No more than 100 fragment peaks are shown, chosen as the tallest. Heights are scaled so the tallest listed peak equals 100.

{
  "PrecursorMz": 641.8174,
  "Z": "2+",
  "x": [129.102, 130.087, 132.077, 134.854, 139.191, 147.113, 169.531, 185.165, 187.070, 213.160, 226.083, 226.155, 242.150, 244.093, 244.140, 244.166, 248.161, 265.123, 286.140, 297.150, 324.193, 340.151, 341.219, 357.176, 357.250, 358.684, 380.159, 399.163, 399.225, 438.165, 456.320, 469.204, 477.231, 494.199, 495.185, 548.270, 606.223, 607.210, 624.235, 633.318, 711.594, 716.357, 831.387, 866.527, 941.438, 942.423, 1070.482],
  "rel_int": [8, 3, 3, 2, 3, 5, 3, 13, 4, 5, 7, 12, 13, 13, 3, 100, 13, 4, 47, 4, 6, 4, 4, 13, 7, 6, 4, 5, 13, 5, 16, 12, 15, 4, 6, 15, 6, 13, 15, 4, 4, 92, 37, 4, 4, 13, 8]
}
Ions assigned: 147.11 = y1 +K, 248.16 = y2 +T, 477.23 = y5 +GGD, 548.27 = y6 +A, 716.36 = y8 +PA, 358.68 = y8++, 831.39 = y9 +D, 324.19 = b3 +(pyro)-QVL, 129.10 = y1-H2O, 130.09 = y1-NH3, 941.44 = y10-H2O, 942.42 = y10-NH3, 341.22 = internal-VLQ, 357.18 = internal-LQD, 469.20 = internal-PAAGGD
First choice: (pyro)-QVLQDPAAGGDTK
Conf.: confident
Calculated monoisotopic mass: 1281.6201 Da
Intensity explained: 41%
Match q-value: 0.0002
Protein's organism: Trichoplusia ni
Precursor neutral mass: 1281.620 Da

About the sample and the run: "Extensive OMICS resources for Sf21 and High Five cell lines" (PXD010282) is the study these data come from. The study covers Spodoptera frugiperda and Trichoplusia ni. Sample conditions: strain: High Five; material: cells; extract: tryptic peptides, high pH reversed-phase prefractionated; method: MaxQuant Andromeda peak list, HCD FTMS. Proteins were cut into peptides with trypsin. Processing: isotope clusters collapsed and converted to charge 1; other peaks left as measured.